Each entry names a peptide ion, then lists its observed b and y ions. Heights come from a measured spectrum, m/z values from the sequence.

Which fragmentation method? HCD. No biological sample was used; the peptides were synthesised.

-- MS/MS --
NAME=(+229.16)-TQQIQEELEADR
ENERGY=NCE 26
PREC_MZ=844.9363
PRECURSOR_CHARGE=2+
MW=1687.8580
m/z;Relative %;annotation
175.119;100;y1
290.146;5;y2
331.218;31;b1
361.183;45;y3
459.276;19;b2
490.226;9;y4
587.335;29;b3
603.310;32;y5
700.419;38;b4
732.352;28;y6
828.478;25;b5
861.395;14;y7
957.520;36;b6
989.453;24;y8
1086.563;51;b7
1102.537;19;y9
1199.647;18;b8
1230.596;20;y10
1328.690;38;b9
1358.655;27;y11
1399.727;8;b10
1514.754;75;b11

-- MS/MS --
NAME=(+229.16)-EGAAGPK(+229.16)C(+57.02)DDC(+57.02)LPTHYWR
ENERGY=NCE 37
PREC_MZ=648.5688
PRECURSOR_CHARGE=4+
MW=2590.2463
m/z;Relative %;annotation
175.119;13;y1
331.164;20;y4 2+
359.213;8;b1
361.198;10;y2
381.688;7;y5 2+
416.234;6;b2
430.214;26;y6 2+
486.756;3;y7 2+
487.271;37;b3
524.262;24;y3
535.324;55;b7 2+
558.308;31;b4
566.771;2;y8 2+
615.330;40;b5
661.320;25;y4
672.853;23;b9 2+
702.335;1;y15 3+
730.366;92;b10 2+
744.359;2;b16 3+
762.368;20;y5
810.382;51;b11 2+
859.421;100;y6
866.924;16;b12 2+
965.974;3;b14 2+
972.505;5;y7
1132.536;2;y8
1247.563;1;y9

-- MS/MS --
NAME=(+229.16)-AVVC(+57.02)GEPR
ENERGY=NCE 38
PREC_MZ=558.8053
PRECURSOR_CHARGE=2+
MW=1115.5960
m/z;Relative %;annotation
175.119;24;y1
272.172;100;y2
301.207;16;b1
400.276;19;b2
458.236;3;y4
499.344;19;b3
618.266;4;y5
659.375;7;b4
716.396;13;b5
717.335;5;y6
816.403;8;y7
845.439;50;b6
942.492;3;b7

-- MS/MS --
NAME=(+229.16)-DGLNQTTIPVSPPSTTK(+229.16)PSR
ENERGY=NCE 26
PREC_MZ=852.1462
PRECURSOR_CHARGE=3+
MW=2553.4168
m/z;Relative %;annotation
175.119;2;y1
345.197;7;b1
359.204;5;y3
515.303;6;b3
551.825;2;y8 2+
600.351;72;y9 2+
629.346;6;b4
643.867;31;y10 2+
741.927;100;y12 2+
757.404;8;b5
798.470;8;y13 2+
817.509;1;y5
848.993;3;y14 2+
858.452;7;b6
899.517;3;y15 2+
918.557;1;y6
959.500;29;b7
963.547;2;y16 2+
1005.589;1;y7
1020.568;3;y17 2+
1072.584;56;b8
1077.110;1;y18 2+
1098.617;4;b17 2+
1102.642;13;y8
1105.621;5;y19 2+
1199.695;41;y9
1268.705;7;b10
1286.727;13;y10
1355.737;13;b11
1385.795;4;y11
1482.848;40;y12

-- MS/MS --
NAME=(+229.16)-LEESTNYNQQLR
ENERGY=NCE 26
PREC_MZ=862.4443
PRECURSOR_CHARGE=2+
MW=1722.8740
m/z;Relative %;annotation
175.119;60;y1
288.203;9;y2
343.254;100;b1
416.262;10;y3
472.297;72;b2
544.320;10;y4
601.339;80;b3
658.363;13;y5
688.371;20;b4
789.419;18;b5
821.426;16;y6
903.462;40;b6
935.469;20;y7
1036.517;20;y8
1066.525;26;b7
1123.549;83;y9
1180.568;27;b8
1252.592;64;y10
1381.634;85;y11
1436.686;22;b10
1549.770;35;b11

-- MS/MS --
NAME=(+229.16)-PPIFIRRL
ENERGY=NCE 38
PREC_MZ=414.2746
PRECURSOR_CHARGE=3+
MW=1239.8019
m/z;Relative %;annotation
222.656;7;y3 2+
279.198;5;y4 2+
288.203;17;y2
327.223;100;b1
352.732;3;y5 2+
409.274;3;y6 2+
424.276;10;b2
444.304;8;y3
457.800;33;y7 2+
537.360;74;b3
684.428;20;b4
704.457;10;y5
797.512;3;b5
817.541;5;y6
914.593;30;y7

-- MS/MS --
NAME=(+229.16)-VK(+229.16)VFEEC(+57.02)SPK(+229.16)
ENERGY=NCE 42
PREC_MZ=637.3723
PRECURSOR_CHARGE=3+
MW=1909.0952
m/z;Relative %;annotation
237.168;8;y2 2+
329.239;30;b1
343.752;39;b2 2+
376.276;42;y1
393.286;26;b3 2+
466.820;22;b4 2+
473.328;100;y2
531.342;28;b5 2+
560.361;22;y3
595.863;19;b6 2+
675.878;9;b7 2+
686.497;14;b2
719.394;3;b8 2+
720.391;15;y4
785.565;7;b3
791.439;4;y9 2+
849.434;9;y5
932.633;3;b4
978.476;5;y6
1061.676;5;b5
1125.545;6;y7
1190.719;4;b6
1224.613;3;y8
1350.749;2;b7

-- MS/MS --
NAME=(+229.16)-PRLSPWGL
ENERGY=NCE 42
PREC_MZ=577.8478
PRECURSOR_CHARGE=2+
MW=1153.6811
m/z;Relative %;annotation
132.102;64;y1
189.123;60;y2
327.223;38;b1
342.224;85;b4 2+
375.203;30;y3
390.750;100;b5 2+
472.255;62;y4
483.324;11;b2
483.790;79;b6 2+
512.300;53;b7 2+
559.287;13;y5
596.408;19;b3
683.440;40;b4
780.493;11;b5
966.572;9;b6
1023.594;11;b7

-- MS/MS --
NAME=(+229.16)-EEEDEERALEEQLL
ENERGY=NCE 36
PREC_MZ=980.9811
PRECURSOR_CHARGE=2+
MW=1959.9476
m/z;Relative %;annotation
132.102;9;y1
359.213;42;b1
373.245;3;y3
488.255;34;b2
573.759;30;b7 2+
609.278;9;b8 2+
617.298;24;b3
665.820;10;b9 2+
730.341;50;b10 2+
732.325;89;b4
794.862;72;b11 2+
858.892;100;b12 2+
861.368;45;b5
915.434;34;b13 2+
971.552;26;y8
990.410;24;b6
1100.595;27;y9
1229.637;43;y10
1344.664;11;y11
1473.707;10;y12
1588.718;5;b11
1602.749;13;y13

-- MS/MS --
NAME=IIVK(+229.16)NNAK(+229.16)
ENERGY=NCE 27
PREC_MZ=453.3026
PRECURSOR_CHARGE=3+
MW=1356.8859
m/z;Relative %;annotation
227.175;35;b2
326.244;3;b3
342.254;4;b4 2+
376.276;40;y1
447.313;38;y2
516.832;58;y5 2+
561.356;18;y3
566.366;100;y6 2+
622.908;7;y7 2+
675.399;19;y4
683.502;4;b4
797.545;3;b5